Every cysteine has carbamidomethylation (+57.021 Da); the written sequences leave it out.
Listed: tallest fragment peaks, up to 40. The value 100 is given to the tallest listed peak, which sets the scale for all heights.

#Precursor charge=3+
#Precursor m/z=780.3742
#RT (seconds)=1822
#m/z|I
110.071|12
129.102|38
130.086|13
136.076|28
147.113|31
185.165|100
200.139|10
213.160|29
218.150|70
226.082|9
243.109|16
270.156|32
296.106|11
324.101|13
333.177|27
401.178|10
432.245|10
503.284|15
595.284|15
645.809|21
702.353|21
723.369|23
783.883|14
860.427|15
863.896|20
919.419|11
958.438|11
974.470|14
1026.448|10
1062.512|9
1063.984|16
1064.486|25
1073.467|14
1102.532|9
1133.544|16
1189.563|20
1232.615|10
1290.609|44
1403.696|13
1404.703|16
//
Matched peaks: 147.113 -> y1 | 218.150 -> y2 | 333.177 -> y3 | 432.245 -> y4 | 503.284 -> y5 | 723.369 -> y7 | 860.427 -> y8 | 974.470 -> y9 | 1102.532 -> y10 | 1189.563 -> y11 | 595.284 -> y11²⁺ | 1290.609 -> y12 | 645.809 -> y12²⁺ | 1403.696 -> y13 | 702.353 -> y13²⁺ | 783.883 -> y14²⁺ | 863.896 -> y15²⁺ | 1063.984 -> y19²⁺ | 213.160 -> b2 | 129.102 -> y1-H2O | 130.086 -> y1-NH3 | 200.139 -> y2-H2O | 919.419 -> y16-NH3²⁺ | 185.165 -> a2 | 243.109 -> int(NQ) | 296.106 -> int(CY-CO) | 324.101 -> int(CY) | 401.178 -> int(GTNQ) | 110.071 -> imm(H) | 136.076 -> imm(Y) | 1064.486 -> y19²⁺ 13C | 1404.703 -> y13 13C
Hits:
1) LVGTNQCYITSQNHGYAVDAK (99%)
Modifications: only the fixed ones; Backbone bonds with an ion: 15 of 20; Protein match: Carbamoyl phosphate synthase small chain (carA, A0A2D3LLD8); Protein positions: 282-302; Protein's organism: Prevotella intermedia; Observed mass: 2338.101 Da

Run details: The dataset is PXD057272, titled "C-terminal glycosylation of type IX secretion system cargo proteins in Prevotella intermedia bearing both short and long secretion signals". Species sampled: Prevotella intermedia ATCC 25611 = DSM 20706. Sample conditions: strain: ATCC 25611; medium: brain-heart infusion and tryptic soy broth with hemin, vitamin K and cysteine; time: 24 h growth. The digesting enzyme was trypsin. Data acquired on Orbitrap Fusion Lumos.